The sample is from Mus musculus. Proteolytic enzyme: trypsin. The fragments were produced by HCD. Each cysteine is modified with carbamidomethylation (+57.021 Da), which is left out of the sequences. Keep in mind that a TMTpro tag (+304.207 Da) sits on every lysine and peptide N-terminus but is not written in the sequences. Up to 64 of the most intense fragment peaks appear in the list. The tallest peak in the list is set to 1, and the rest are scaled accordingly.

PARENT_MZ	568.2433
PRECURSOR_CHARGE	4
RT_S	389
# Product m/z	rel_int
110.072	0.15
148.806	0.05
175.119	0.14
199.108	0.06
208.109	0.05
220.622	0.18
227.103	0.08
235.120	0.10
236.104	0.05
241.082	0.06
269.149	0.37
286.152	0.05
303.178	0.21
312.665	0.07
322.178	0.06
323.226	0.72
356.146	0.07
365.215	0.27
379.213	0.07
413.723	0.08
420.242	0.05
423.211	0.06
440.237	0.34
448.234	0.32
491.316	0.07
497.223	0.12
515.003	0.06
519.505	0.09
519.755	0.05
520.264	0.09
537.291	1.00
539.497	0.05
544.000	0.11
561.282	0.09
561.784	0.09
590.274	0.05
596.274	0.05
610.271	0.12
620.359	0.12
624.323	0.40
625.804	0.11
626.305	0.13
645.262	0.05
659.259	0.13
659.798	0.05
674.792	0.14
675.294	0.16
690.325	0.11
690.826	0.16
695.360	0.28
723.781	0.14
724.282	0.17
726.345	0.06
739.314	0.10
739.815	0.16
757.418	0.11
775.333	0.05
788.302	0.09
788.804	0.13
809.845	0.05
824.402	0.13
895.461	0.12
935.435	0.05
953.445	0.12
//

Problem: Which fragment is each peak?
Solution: 175.119 = y1+, 303.178 = y2+, 440.237 = y3+, 220.622 = y3++, 537.291 = y4+, 269.149 = y4++, 624.323 = y5+, 312.665 = y5++, 695.360 = y6+, 824.402 = y7+, 953.445 = y8+, 590.274 = y10++, 491.316 = b2+, 620.359 = b3+, 757.418 = b4+, 379.213 = b4++, 659.259 = b8++, 723.781 = b9++, 788.302 = b10++, 286.152 = y2-NH3+, 423.211 = y3-NH3+, 520.264 = y4-NH3+, 935.435 = y8-H2O+, 413.723 = b5-H3PO4++, 497.223 = b6-H3PO4++, 610.271 = b8-H3PO4++, 674.792 = b9-H3PO4++, 739.314 = b10-H3PO4++, 199.108 = int. PE-CO, 227.103 = int. PE, 235.120 = int. PH, 356.146 = int. PEE, 110.072 = imm(H), 675.294 = b9-H3PO4++ iso1, 724.282 = b9++ iso1, 739.815 = b10-H3PO4++ iso1, 788.804 = b10++ iso1

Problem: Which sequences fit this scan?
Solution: VSEHS[Phospho]S[Phospho]PEEEASPHQR (prob. 0.99)